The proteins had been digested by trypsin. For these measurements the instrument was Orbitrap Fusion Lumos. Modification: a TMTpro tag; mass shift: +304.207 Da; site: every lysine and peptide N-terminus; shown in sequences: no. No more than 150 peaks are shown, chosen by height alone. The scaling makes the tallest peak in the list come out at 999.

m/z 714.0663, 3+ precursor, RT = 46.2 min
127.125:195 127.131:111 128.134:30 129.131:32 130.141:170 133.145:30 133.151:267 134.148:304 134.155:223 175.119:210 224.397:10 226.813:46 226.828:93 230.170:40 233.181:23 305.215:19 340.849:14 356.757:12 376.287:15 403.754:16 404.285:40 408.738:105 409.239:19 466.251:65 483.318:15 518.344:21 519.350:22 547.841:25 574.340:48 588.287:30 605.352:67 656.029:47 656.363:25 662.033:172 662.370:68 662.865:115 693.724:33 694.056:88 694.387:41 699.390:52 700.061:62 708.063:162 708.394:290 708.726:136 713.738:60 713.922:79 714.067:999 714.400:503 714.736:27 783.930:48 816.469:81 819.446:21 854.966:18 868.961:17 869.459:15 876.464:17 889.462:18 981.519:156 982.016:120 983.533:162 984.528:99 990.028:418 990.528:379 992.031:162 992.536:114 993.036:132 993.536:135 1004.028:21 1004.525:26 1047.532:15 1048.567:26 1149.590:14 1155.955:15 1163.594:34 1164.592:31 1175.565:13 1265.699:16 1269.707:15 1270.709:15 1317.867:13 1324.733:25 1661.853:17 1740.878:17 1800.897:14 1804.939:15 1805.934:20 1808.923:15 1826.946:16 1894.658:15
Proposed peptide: VKEEDDIEAATRR
How sure: near certain, 99%
Mods: only the fixed ones
Formula: C78[13C]14H156N22[15N]4O31
Theoretical neutral mass: 2139.1781 Da
Backbone bonds with an ion: 9 of 12
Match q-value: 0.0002
Measured neutral mass: 2139.177 Da
Order not fixed by the main ion series: K2-E3, I7-E8, T11-R12
Identified fragments: y1 at 175.119; y5 at 574.340; y7 at 816.469; y7 2+ at 408.738; y8 2+ at 466.251; y10 at 1175.565; y10 2+ at 588.287; y12 2+ at 868.961; b1 at 404.285; b3 2+ at 483.318; b4 2+ at 547.841; b5 2+ at 605.352; b6 at 1324.733; b6 2+ at 662.865; b8 2+ at 783.930; b9 2+ at 819.446; b10 2+ at 854.966; b12 2+ at 983.533; a1 at 376.287; parent-H2O 3+ at 708.063; parent-NH3 3+ at 708.394; parent 3+ at 714.067; tag ion at 305.215; tag reporter at 127.125; tag reporter at 127.131; tag reporter at 128.134; tag reporter at 129.131; tag reporter at 130.141; tag reporter at 133.145; tag reporter at 133.151; tag reporter at 134.148; tag reporter at 134.155; y7 2+ iso1 at 409.239; parent-NH3 3+ iso1 at 708.726; parent 3+ iso1 at 714.400; parent 3+ iso2 at 714.736; y12 2+ iso1 at 869.459